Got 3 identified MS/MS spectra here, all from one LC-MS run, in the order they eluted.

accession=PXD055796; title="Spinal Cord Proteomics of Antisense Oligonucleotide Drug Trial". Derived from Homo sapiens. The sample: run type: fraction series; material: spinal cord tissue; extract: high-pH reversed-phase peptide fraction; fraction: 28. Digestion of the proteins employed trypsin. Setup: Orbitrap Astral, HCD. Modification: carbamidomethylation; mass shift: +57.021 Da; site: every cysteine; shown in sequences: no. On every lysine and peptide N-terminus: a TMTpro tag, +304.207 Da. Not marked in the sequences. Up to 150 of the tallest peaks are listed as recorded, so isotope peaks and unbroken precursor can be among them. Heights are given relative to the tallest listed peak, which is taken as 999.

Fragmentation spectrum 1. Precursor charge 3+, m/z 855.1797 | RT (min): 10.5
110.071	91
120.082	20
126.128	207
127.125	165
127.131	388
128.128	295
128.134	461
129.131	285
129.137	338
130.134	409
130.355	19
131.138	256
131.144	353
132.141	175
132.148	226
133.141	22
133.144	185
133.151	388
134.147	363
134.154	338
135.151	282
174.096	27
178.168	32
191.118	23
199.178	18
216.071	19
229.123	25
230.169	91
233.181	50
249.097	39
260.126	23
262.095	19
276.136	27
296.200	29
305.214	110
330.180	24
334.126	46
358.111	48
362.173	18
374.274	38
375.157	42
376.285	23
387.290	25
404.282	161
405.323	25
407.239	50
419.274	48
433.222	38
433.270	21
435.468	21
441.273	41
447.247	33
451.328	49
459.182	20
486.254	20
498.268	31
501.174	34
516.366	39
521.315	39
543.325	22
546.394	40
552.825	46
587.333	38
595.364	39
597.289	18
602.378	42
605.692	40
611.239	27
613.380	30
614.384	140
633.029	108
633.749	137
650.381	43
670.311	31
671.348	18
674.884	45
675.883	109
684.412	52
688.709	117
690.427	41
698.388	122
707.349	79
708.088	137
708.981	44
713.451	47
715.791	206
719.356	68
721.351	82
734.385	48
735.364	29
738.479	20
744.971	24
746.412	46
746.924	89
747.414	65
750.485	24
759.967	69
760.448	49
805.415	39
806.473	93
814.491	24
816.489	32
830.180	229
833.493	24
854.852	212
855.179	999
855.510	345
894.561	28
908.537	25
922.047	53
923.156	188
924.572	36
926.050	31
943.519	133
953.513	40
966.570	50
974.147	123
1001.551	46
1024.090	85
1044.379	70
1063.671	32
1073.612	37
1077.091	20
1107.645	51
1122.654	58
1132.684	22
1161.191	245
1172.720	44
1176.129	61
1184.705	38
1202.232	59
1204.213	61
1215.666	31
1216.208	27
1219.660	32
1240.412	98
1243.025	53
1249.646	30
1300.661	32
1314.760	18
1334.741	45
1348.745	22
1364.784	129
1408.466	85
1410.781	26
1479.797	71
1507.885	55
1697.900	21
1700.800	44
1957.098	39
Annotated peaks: Imm-F at 120.082; reporter at 126.128; reporter at 127.125; reporter at 127.131; reporter at 128.128; reporter at 128.134; reporter at 129.131; reporter at 129.137; reporter at 130.134; reporter at 131.138; reporter at 131.144; reporter at 132.141; reporter at 132.148; reporter at 133.141; reporter at 133.144; reporter at 133.151; reporter at 134.147; reporter at 134.154; reporter at 135.151; tag ion at 305.214; a1 at 376.285; b1 at 404.282; y1 at 451.328; a3 at 546.394; y2 at 614.384; b7^2 at 690.427; y3 at 713.451; y4 at 814.491; p^3 at 855.179; p^3 13C at 855.510; y10^2 at 922.047; b11^2 at 926.050; b12-H2O^2 at 966.570; y12^2 at 1024.090; y9 at 1410.781
Candidates, best first:
1. VIGFKPEEIQTVYK (90%)
Monoisotopic mass: 2562.5243 Da; Protein: Unconventional myosin-Id (MYO1D, O94832); Order not shown by the fragments: G3-F4, P6-E7, E8-Q10

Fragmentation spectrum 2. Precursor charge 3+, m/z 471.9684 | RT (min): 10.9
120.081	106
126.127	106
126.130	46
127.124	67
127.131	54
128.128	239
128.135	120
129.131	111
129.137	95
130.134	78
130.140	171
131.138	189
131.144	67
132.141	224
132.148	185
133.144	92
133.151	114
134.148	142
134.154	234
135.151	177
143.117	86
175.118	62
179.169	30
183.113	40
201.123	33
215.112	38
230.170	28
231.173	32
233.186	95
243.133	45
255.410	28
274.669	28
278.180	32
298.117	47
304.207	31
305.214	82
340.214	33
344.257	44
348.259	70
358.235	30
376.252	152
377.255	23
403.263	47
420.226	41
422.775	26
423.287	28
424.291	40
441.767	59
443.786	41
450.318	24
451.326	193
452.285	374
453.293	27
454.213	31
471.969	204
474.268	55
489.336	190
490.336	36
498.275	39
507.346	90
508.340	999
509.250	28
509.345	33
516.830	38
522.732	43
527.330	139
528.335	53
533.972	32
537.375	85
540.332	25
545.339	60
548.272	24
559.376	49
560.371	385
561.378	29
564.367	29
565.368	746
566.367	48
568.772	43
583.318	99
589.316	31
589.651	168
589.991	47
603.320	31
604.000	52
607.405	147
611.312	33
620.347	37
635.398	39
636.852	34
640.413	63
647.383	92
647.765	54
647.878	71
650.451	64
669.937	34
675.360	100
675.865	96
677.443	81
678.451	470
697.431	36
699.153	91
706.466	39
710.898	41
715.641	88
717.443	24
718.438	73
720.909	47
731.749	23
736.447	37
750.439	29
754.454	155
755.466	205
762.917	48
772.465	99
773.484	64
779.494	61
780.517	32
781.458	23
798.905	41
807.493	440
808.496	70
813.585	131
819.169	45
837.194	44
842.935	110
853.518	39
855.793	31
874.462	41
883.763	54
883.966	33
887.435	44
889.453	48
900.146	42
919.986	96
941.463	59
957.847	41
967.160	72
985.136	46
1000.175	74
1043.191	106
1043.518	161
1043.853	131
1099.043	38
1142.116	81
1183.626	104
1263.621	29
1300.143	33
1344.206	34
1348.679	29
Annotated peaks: Imm-F at 120.081; reporter at 126.127; reporter at 126.130; reporter at 127.124; reporter at 127.131; reporter at 128.128; reporter at 128.135; reporter at 129.131; reporter at 129.137; reporter at 130.134; reporter at 130.140; reporter at 131.138; reporter at 131.144; reporter at 132.141; reporter at 132.148; reporter at 133.144; reporter at 133.151; reporter at 134.148; reporter at 134.154; reporter at 135.151; y3^2 at 304.207; tag ion at 305.214; a1 at 424.291; y1 at 451.326; b1 at 452.285; p^3 at 471.969; y2 at 508.340; y2 13C at 509.345; a2 at 537.375; b2 at 565.368; b2 13C at 566.367; y3 at 607.405; a3 at 650.451; b3 at 678.451; y4-H2O at 718.438; y4 at 736.447; a4 at 779.494; b4 at 807.493; b4 13C at 808.496
Candidates, best first:
1. FLLEVGK (99%)
Monoisotopic mass: 1412.8888 Da; Protein: Synaptic vesicle glycoprotein 2C (SV2C, Q496J9); Order not shown by the fragments: none

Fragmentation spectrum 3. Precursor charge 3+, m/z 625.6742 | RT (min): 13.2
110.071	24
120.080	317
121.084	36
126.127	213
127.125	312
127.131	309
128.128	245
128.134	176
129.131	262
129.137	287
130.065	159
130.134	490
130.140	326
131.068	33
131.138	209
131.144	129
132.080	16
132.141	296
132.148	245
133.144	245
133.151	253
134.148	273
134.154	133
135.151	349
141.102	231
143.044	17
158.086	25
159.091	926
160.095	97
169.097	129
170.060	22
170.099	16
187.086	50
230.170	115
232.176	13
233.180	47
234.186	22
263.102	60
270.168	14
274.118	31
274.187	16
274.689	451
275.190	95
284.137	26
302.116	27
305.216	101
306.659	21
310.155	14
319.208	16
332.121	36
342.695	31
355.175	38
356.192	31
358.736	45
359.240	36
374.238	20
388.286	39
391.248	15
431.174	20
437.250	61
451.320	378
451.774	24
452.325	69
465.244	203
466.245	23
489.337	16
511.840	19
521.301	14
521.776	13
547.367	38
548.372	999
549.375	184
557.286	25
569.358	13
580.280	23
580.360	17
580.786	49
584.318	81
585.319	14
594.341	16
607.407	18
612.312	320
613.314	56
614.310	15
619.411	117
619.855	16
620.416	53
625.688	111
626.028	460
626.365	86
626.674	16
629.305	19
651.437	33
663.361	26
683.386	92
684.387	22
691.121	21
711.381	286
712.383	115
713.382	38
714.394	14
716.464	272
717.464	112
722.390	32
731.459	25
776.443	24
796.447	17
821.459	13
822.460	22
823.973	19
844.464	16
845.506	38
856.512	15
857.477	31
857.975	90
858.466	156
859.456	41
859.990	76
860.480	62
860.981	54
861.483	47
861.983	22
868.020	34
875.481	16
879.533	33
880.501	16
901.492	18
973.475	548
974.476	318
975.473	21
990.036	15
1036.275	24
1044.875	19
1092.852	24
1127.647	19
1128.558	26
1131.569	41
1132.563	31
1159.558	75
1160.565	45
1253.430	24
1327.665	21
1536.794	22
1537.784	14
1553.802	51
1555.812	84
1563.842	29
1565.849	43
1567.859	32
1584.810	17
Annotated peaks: Imm-F at 120.080; Imm-F 13C at 121.084; reporter at 126.127; reporter at 127.125; reporter at 127.131; reporter at 128.128; reporter at 128.134; reporter at 129.131; reporter at 129.137; reporter at 130.134; reporter at 130.140; reporter at 131.138; reporter at 131.144; reporter at 132.141; reporter at 132.148; reporter at 133.144; reporter at 133.151; reporter at 134.148; reporter at 134.154; reporter at 135.151; PA-CO internal at 141.102; Imm-W at 159.091; Imm-W 13C at 160.095; PA internal at 169.097; PA internal 13C at 170.099; FD internal at 263.102; DW-CO internal at 274.118; y2^2 at 274.689; y2^2 13C at 275.190; WP internal at 284.137; DW internal at 302.116; tag ion at 305.216; WPA internal at 355.175; y4^2 at 358.736; y4^2 13C at 359.240; a1 at 437.250; y1 at 451.320; y5^2 at 451.774; y1 13C at 452.325; b1 at 465.244; b1 13C at 466.245; y2 at 548.372; y2 13C at 549.375; a2 at 584.318; a2 13C at 585.319; b2 at 612.312; b2 13C at 613.314; y3 at 619.411; y3 13C at 620.416; a3 at 683.386; a3 13C at 684.387; b3 at 711.381; b3 13C at 712.383; b3 13C2 at 713.382; y4 at 716.464; y4 13C at 717.464; b5 at 973.475; b5 13C at 974.476; b5 13C2 at 975.473; b6 at 1159.558; b6 13C at 1160.565
Candidates, best first:
1. CFVFDWPAPK (99%)
Monoisotopic mass: 1874.0046 Da; Protein: Guanylate-binding protein 2 (GBP2, P32456); Order not shown by the fragments: F4-D5